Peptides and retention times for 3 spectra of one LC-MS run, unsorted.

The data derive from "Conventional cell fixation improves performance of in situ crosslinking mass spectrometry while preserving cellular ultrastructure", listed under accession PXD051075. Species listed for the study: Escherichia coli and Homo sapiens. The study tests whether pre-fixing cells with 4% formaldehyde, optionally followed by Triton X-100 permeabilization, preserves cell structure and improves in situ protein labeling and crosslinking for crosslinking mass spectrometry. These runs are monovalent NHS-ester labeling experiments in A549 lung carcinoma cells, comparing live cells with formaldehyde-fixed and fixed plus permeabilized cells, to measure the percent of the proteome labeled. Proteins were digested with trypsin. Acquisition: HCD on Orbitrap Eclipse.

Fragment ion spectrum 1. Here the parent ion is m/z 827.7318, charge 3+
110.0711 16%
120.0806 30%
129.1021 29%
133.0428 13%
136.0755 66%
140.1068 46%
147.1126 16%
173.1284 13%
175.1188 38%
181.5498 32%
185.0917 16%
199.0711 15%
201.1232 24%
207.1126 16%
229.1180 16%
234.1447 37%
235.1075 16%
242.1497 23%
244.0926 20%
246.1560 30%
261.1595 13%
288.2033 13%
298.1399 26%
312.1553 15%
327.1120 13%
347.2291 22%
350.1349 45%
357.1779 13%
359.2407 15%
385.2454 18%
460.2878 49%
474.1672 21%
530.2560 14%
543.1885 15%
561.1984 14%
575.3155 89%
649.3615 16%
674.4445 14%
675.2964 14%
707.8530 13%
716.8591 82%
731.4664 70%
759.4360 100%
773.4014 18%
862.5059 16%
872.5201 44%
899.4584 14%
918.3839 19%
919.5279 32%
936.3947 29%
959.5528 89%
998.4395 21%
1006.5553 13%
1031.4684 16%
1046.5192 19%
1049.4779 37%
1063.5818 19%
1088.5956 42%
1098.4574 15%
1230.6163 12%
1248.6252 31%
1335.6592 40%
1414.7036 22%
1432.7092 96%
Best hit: YADLTEDQLPSC[Carbamidomethyl]ESLK[Propionyl]DTIAR
Reliability: 90%
Fragment annotation:
imm. C(cam): 133.04
imm. Y: 136.08
SL-CO internal: 173.13
y1+: 175.12
PS internal: 185.09
SL internal: 201.12
a2+: 207.11
DL internal: 229.12
b2+: 235.11
QL internal: 242.15
DQ internal: 244.09
y2+: 246.16
b3+: 350.13
DQL internal: 357.18
y3+: 359.24
SLK[Propionyl] internal: 385.25
y4+: 460.29
PSC[Carbamidomethyl]E internal: 474.17
PSC[Carbamidomethyl]ES internal: 561.20
y5+: 575.32
b6-H2O+: 675.30
y12-H2O++: 707.85
y12++: 716.86
y6+: 759.44
y13++: 773.40
y7+: 872.52
b8-H2O+: 918.38
b8+: 936.39
y8+: 959.55
b9-H2O+: 1031.47
b9+: 1049.48
y9+: 1088.60
y10-H2O+: 1230.62
y10+: 1248.63
y11+: 1335.66
y12-H2O+: 1414.70
y12+: 1432.71
Retention time: 147.9 min

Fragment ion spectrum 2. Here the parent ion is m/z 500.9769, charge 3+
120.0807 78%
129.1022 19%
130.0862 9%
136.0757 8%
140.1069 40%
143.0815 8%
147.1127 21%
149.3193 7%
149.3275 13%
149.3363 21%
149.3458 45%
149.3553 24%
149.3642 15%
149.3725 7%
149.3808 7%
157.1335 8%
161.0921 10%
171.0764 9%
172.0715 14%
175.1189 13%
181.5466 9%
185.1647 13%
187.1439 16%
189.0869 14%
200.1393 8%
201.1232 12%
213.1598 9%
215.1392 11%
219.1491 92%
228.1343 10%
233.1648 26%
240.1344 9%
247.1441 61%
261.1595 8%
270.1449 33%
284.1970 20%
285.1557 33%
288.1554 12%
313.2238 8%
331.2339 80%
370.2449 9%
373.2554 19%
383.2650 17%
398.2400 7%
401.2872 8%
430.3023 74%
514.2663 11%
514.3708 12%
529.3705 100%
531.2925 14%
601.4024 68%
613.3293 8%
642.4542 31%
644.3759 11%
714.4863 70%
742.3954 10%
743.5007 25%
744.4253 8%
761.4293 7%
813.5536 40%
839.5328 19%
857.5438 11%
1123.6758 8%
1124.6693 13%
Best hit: VFIGNLNTLVVK[Propionyl]K
Reliability: 90%
Fragment annotation:
imm. F: 120.08
y1-H2O+: 129.10
y1-NH3+: 130.09
y1+: 147.11
GN internal: 172.07
LV-CO internal: 185.16
TL-CO internal: 187.14
NL-CO internal: 200.14
LV internal: 213.16
TL internal: 215.14
a2+: 219.15
NL internal: 228.13
FI-CO internal: 233.16
b2+: 247.14
FI internal: 261.16
VK[Propionyl] internal: 284.20
IGN internal: 285.16
y2-H2O+: 313.22
y2+: 331.23
VVK[Propionyl] internal: 383.27
IGNL internal: 398.24
y3+: 430.30
b5-NH3+: 514.27
y4+: 529.37
b5+: 531.29
y5+: 642.45
b6+: 644.38
y6+: 743.50
y7-H2O+: 839.53
y7+: 857.54
y10-H2O+: 1123.68
y10-NH3+: 1124.67
Retention time: 134.6 min

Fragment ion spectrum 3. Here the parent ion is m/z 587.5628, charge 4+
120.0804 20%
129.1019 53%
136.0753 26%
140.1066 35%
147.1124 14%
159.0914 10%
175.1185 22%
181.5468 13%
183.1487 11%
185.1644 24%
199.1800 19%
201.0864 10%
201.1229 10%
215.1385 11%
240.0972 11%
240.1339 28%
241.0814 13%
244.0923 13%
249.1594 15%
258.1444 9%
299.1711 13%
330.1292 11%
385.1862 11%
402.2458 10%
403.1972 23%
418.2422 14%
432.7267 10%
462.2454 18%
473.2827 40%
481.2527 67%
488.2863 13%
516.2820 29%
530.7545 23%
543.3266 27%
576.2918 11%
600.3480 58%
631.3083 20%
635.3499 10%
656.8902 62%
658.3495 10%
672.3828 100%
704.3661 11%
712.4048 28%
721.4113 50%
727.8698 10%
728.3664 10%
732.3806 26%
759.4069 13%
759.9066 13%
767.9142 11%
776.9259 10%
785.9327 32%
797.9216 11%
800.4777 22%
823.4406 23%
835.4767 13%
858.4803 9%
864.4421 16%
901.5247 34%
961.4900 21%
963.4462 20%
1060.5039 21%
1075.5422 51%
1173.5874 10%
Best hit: EKYIDQEELNK[Propionyl]TKPIWTR
Reliability: 90%
Fragment annotation:
imm. Y: 136.08
imm. W: 159.09
y1+: 175.12
b2-H2O+: 240.13
DQ internal: 244.09
b2+: 258.14
NK[Propionyl] internal: 299.17
b3-H2O+: 403.20
y3+: 462.25
b4-H2O+: 516.28
y8++: 543.33
y9++: 600.35
b5-H2O+: 631.31
y10++: 656.89
y5+: 672.38
y11-H2O++: 712.40
y11++: 721.41
y12-H2O++: 776.93
y12++: 785.93
y6+: 800.48
y7+: 901.52
Retention time: 103.7 min